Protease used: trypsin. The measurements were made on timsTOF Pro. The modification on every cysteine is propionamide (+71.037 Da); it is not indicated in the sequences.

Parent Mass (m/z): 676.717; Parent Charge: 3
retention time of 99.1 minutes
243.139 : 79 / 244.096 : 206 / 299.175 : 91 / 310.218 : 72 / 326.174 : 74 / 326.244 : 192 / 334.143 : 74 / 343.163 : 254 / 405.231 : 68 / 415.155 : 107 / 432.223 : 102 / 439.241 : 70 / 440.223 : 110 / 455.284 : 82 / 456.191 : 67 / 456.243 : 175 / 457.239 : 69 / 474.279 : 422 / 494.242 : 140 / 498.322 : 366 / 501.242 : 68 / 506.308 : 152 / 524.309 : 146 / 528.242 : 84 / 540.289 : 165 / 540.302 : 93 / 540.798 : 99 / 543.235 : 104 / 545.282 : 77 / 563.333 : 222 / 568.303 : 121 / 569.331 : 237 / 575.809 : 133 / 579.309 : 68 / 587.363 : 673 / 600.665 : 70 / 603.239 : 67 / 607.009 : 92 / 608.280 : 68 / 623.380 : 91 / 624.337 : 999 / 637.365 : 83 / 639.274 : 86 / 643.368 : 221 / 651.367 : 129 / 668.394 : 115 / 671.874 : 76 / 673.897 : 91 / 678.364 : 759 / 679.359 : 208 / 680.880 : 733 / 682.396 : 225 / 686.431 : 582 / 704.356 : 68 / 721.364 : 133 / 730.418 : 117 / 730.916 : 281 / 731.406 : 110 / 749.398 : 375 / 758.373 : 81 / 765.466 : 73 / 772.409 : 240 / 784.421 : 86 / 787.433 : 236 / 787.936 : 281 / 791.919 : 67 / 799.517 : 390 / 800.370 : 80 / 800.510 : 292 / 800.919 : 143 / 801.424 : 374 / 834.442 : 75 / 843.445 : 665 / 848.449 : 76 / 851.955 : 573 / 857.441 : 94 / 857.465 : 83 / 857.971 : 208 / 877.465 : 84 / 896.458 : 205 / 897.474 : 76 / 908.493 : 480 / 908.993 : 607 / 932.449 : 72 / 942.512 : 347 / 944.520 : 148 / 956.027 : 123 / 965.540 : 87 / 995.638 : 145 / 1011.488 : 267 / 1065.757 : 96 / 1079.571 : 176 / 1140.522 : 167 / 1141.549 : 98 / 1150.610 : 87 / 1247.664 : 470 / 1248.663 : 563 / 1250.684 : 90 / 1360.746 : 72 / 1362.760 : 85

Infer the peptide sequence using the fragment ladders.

The uncharged mass of the precursor at m/z 676.717 (3+) is 2027.129 Da.

Take water plus a proton (19.018) as the start and read the y series from the C-terminus:
y? 506.308: +487.290 = a gap of unknown composition
y? 643.368: +137.060 = H
y? 772.409: +129.041 = E
y? 843.445: +71.036 = A
y? 942.512: +99.067 = V
y? 1079.571: +137.059 = H
y? 1150.610: +71.039 = A
y? 1247.664: +97.054 = P
y? 1360.746: +113.082 = L/I
What is left from the last y ion to MH+: 667.39 = a gap of unknown composition

The b-ion series, read from the N-terminus, with a start of 1.007 (one proton):
b? 326.244: +325.237 = a gap of unknown composition
b? 455.284: +129.040 = E
b? 569.331: +114.047 = N
b? 668.394: +99.063 = V

The steps fix [gap 325.237]ENVLPAHVAEH[gap 487.290], where a mass stands for residues that they leave open. Leu and Ile weigh the same, so both are written L.

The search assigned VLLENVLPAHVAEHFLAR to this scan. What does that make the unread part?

325.237: VLL, 325.237 by calculation
487.290: FLAR, 487.291 by calculation
Whole peptide: calculated 2027.132 Da, measured 2027.129.

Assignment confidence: confident
Assignments: {"y4": 506.308, "y5 +H": 643.368, "y6 +E": 772.409, "y7 +A": 843.445, "y8 +V": 942.512, "y9 +H": 1079.571, "y9^2": 540.289, "y10 +A": 1150.610, "y10^2": 575.809, "y11 +P": 1247.664, "y11^2": 624.337, "y12 +L": 1360.746, "y12^2": 680.880, "y13^2 +V": 730.418, "y14^2 +N": 787.433, "y15^2 +E": 851.955, "y15^3": 568.303, "y16^2 +L": 908.493, "b3 +VLL": 326.244, "b4 +E": 455.284, "b5 +N": 569.331, "b6 +V": 668.394, "y12-18^2": 671.874, "y17-18^2": 956.027, "b6-17": 651.367, "int(ENV)": 343.163, "int(LENV)": 456.243, "y14^2 M+1": 787.936, "y16^2 M+1": 908.993, "y11 M+1": 1248.663}